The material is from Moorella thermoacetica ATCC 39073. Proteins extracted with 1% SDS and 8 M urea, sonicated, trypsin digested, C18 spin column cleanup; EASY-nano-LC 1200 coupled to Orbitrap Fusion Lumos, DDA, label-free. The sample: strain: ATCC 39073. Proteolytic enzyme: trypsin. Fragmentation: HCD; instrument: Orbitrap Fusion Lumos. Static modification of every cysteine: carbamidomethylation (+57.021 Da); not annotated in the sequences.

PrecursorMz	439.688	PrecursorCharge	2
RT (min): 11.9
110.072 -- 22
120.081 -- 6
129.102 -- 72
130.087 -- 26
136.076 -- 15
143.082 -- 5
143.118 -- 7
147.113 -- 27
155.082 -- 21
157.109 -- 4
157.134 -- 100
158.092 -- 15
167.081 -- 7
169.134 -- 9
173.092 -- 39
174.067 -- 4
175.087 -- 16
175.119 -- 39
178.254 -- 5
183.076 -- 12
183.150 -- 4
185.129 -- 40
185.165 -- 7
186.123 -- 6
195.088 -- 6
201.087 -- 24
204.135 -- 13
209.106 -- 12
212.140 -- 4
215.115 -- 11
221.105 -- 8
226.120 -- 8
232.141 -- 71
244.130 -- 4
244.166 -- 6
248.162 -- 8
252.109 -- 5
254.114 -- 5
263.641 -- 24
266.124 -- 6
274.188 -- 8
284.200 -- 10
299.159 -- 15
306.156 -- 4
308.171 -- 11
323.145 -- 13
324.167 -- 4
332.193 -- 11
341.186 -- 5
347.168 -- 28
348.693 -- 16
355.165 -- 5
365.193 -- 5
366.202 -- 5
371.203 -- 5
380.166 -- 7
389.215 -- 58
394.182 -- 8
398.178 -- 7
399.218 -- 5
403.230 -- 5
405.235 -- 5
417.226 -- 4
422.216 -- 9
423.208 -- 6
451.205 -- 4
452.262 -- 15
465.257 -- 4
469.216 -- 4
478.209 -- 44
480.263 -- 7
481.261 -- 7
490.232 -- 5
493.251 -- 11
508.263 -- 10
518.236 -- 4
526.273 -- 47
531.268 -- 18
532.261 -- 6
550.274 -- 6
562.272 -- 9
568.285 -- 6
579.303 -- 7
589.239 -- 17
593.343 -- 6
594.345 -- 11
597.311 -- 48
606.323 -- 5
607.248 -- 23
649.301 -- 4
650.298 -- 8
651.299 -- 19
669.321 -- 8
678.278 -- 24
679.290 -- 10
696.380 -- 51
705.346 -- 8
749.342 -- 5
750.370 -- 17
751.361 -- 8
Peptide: EAAEMDGR - near certain
Formula: C33H55N11O15S | Monoisotopic mass: 877.3600 Da | Explained intensity: 23% | Cleavages seen: 6 of 7 | Precursor neutral mass: 877.361 Da
Fragment ions: 157.109 (y1-H2O) | 158.092 (y1-NH3) | 173.092 (a2) | 175.119 (y1) | 183.076 (b2-H2O) | 201.087 (b2) | 215.115 (y2-NH3) | 232.141 (y2) | 244.130 (a3) | 254.114 (b3-H2O) | 347.168 (y3) | 478.209 (y4) | 589.239 (y5-H2O) | 607.248 (y5)